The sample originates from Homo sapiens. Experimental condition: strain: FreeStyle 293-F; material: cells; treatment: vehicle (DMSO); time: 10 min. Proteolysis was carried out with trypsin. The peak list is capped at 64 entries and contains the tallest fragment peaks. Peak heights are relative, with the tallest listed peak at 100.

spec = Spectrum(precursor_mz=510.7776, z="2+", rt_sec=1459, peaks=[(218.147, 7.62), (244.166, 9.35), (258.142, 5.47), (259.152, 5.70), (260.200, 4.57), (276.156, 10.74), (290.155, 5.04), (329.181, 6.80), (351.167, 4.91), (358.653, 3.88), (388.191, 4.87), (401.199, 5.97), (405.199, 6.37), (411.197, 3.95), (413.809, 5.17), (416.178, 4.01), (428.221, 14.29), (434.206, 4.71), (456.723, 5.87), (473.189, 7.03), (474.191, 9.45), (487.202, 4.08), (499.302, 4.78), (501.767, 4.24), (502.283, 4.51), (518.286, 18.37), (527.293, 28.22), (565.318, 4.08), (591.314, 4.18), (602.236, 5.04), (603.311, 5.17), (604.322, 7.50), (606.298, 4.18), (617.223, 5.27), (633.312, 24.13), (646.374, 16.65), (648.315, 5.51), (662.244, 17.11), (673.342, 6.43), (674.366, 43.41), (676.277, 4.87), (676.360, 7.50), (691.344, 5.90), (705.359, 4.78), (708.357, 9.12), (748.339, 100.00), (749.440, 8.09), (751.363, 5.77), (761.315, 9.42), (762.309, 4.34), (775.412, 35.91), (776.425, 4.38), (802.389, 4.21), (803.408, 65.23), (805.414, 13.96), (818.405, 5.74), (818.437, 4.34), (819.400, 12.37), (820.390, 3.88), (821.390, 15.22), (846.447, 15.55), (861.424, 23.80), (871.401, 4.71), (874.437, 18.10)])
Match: [+57.0215]-VRDVFEAK 65%
Observed mass: 1019.541 Da
Annotated peaks: y2 at 218.147 | y6 at 708.357 | b3 at 428.221 | b4 at 527.293 | b5 at 674.366 | b6 at 803.408 | b7 at 874.437 | y3-H2O at 329.181 | y7-H2O at 846.447 | b3-NH3 at 411.197 | a6 at 775.412 | precursor-H2O 2+ at 501.767